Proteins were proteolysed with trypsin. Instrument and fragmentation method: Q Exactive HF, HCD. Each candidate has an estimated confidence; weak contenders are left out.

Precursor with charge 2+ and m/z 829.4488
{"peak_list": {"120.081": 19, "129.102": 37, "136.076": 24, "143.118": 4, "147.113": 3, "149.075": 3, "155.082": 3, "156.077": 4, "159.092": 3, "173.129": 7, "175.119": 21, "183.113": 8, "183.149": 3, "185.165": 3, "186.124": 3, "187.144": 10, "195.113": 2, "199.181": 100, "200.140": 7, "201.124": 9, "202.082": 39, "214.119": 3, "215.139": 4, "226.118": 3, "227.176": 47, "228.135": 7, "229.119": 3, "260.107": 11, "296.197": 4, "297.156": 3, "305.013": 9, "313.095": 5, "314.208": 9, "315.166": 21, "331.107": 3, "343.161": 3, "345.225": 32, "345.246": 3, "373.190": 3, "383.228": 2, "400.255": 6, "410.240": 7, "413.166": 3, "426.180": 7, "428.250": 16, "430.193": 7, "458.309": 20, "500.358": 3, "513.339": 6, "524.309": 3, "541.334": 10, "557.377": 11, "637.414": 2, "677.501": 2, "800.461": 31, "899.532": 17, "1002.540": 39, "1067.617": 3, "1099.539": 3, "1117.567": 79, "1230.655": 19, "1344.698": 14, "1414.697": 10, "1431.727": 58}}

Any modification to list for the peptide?
No, none.

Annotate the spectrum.
199.18 (a2), 1117.57 (y10), 1431.73 (y13), 227.18 (b2), 1002.54 (y9), 202.08 (internal SN), 345.23 (y3), 800.46 (y7), 315.17 (internal ISN), 175.12 (y1), 458.31 (y4), 1230.66 (y11), 899.53 (y8), 428.25 (b4), 1344.70 (y12), 557.38 (y5), 1414.70 (y13-17), 541.33 (b5), 314.21 (b3), 201.12 (internal IS), 183.11 (internal IS-18), 410.24 (b4-18), 228.14 (internal NL), 200.14 (internal NL-28), 173.13 (internal IS-28), 430.19 (internal SNLD), 400.26 (a4), 513.34 (a5), 296.20 (b3-18), 297.16 (internal ISN-18), 343.16 (internal NLD), 229.12 (internal LD), 186.12 (internal VN-28), 214.12 (internal VN), 524.31 (b5-17)

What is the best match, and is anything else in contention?
IISNLDCVNEVIGIR
Confidence: 0.99